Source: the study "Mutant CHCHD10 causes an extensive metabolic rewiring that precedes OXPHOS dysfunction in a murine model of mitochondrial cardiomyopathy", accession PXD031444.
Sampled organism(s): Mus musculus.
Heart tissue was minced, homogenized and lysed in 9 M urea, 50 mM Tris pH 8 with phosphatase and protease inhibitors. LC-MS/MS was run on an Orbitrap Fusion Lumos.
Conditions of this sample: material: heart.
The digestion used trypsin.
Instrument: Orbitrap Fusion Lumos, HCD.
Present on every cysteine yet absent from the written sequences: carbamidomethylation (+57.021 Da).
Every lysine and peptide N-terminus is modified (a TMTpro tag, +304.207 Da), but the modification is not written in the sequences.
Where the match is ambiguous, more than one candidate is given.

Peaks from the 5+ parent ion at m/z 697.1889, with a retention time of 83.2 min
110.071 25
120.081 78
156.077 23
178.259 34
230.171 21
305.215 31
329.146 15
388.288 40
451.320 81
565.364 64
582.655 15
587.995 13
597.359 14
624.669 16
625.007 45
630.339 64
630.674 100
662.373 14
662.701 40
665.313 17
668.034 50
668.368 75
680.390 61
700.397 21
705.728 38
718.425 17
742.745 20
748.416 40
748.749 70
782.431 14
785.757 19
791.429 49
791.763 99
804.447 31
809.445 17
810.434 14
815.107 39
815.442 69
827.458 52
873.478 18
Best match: NNIDKLEGDH(ox)QLIQEALVFDNK (confidence 0.65); or something else (confidence 0.35)
Ion assignments: 110.071 immonium H; 120.081 immonium F; 305.215 whole tag; 329.146 int. QEA; 451.320 y_1; 565.364 y_2; 597.359 b_5^2+; 630.339 b_11^3+; 630.674 b_11^3+ iso1; 668.034 b_12^3+; 668.368 b_12^3+ iso1; 680.390 y_3; 705.728 b_13^3+; 718.425 b_7^2+; 748.416 b_14^3+; 748.749 b_14^3+ iso1; 791.429 b_15^3+; 791.763 b_15^3+ iso1; 804.447 b_9^2+; 809.445 y_4-H2O; 810.434 y_4-NH3; 815.107 b_16^3+; 815.442 b_16^3+ iso1; 827.458 y_4